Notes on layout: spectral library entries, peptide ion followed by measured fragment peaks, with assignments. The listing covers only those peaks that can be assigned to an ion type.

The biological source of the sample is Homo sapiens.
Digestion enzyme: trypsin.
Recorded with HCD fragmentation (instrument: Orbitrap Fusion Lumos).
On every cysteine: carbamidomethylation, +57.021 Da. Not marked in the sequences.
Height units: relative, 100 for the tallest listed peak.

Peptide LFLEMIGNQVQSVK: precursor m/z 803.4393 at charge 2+
120.081 -- 42 "immonium F" / 129.103 -- 46 "y1-H2O" / 130.087 -- 11 "y1-NH3" / 147.113 -- 17 "y1" / 215.139 -- 16 "internal-LE-CO"
228.135 -- 21 "internal-QV" / 233.165 -- 86 "a2" / 243.134 -- 41 "internal-LE" / 261.160 -- 96 "b2" / 297.156 -- 9 "internal-VQS-H2O"
300.131 -- 12 "internal-GNQ" / 315.167 -- 20 "internal-VQS" / 333.214 -- 20 "y3" / 374.175 -- 23 "internal-LEM" / 374.244 -- 24 "b3"
390.203 -- 24 "internal-FLE" / 399.201 -- 11 "internal-GNQV" / 444.246 -- 13 "y4-NH3" / 461.273 -- 25 "y4" / 487.263 -- 36 "internal-LEMI"
503.288 -- 14 "b4" / 521.241 -- 13 "internal-FLEM" / 560.342 -- 20 "y5" / 859.465 -- 100 "y8" / 972.549 -- 45 "y9"
1103.591 -- 40 "y10" / 1232.633 -- 27 "y11" / 1345.717 -- 15 "y12"
Estimated confidence: confident

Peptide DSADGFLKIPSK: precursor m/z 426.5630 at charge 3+
129.103 -- 97 "y1-H2O" / 130.087 -- 14 "y1-NH3" / 147.113 -- 21 "y1" / 175.072 -- 54 "a2" / 185.056 -- 13 "b2-H2O"
203.067 -- 14 "b2" / 216.135 -- 8 "y2-H2O" / 234.146 -- 26 "y2" / 244.094 -- 9 "internal-ADG" / 313.187 -- 16 "y3-H2O"
320.125 -- 19 "internal-DGF" / 331.199 -- 100 "y3" / 433.210 -- 7 "internal-DGFL" / 444.283 -- 23 "y4" / 502.794 -- 14 "y9++"
572.379 -- 19 "y5" / 685.464 -- 20 "y6"
Estimated confidence: confident

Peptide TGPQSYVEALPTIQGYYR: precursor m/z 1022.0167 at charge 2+
127.087 -- 5 "internal-GP-CO" / 136.076 -- 10 "immonium Y" / 155.082 -- 11 "internal-GP" / 158.093 -- 4 "y1-NH3" / 175.119 -- 18 "y1"
181.098 -- 5 "internal-PT-H2O" / 198.124 -- 5 "internal-PQ-CO" / 199.108 -- 5 "internal-PT" / 226.119 -- 34 "internal-PQ" / 238.119 -- 6 "b3-H2O"
283.140 -- 10 "internal-GPQ" / 295.140 -- 10 "internal-PQS-H2O" / 313.151 -- 11 "internal-PQS" / 321.156 -- 5 "y2-NH3" / 338.183 -- 4 "y2"
384.189 -- 6 "b4" / 440.253 -- 4 "internal-PTIQ" / 453.212 -- 6 "b5-H2O" / 558.265 -- 7 "y4" / 616.268 -- 6 "b6-H2O"
669.297 -- 4 "y5-NH3" / 686.326 -- 9 "y5" / 799.415 -- 5 "y6" / 979.494 -- 4 "y8-H2O" / 980.487 -- 10 "y8-NH3"
997.512 -- 100 "y8" / 1110.601 -- 25 "y9" / 1181.633 -- 35 "y10" / 1292.672 -- 5 "y11-H2O" / 1310.677 -- 44 "y11"
1409.745 -- 35 "y12" / 1572.808 -- 18 "y13" / 1659.839 -- 15 "y14"
Estimated confidence: confident

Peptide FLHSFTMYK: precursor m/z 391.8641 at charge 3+
129.103 -- 69 "y1-H2O" / 130.087 -- 66 "y1-NH3" / 136.076 -- 100 "immonium Y" / 147.113 -- 88 "y1" / 205.101 -- 17 "internal-TM-CO"
207.088 -- 10 "internal-HS-H2O" / 207.113 -- 16 "internal-SF-CO" / 223.156 -- 23 "internal-LH-CO" / 225.099 -- 31 "internal-HS" / 233.096 -- 14 "internal-TM"
233.166 -- 34 "a2" / 234.124 -- 30 "b4-H2O++" / 235.108 -- 9 "internal-SF" / 251.151 -- 72 "internal-LH" / 292.166 -- 19 "y2-H2O"
310.177 -- 98 "y2" / 318.146 -- 23 "internal-SFT-H2O" / 320.174 -- 9 "internal-LHS-H2O" / 336.157 -- 21 "internal-SFT" / 338.183 -- 18 "internal-LHS"
380.209 -- 12 "b3-H2O" / 398.220 -- 38 "b3" / 441.218 -- 30 "y3" / 448.212 -- 14 "y7-H2O++" / 457.217 -- 19 "y7++"
457.257 -- 13 "a4" / 467.241 -- 15 "b4-H2O" / 485.253 -- 12 "b4" / 542.267 -- 22 "y4" / 689.337 -- 8 "y5"
776.368 -- 25 "y6"
Estimated confidence: confident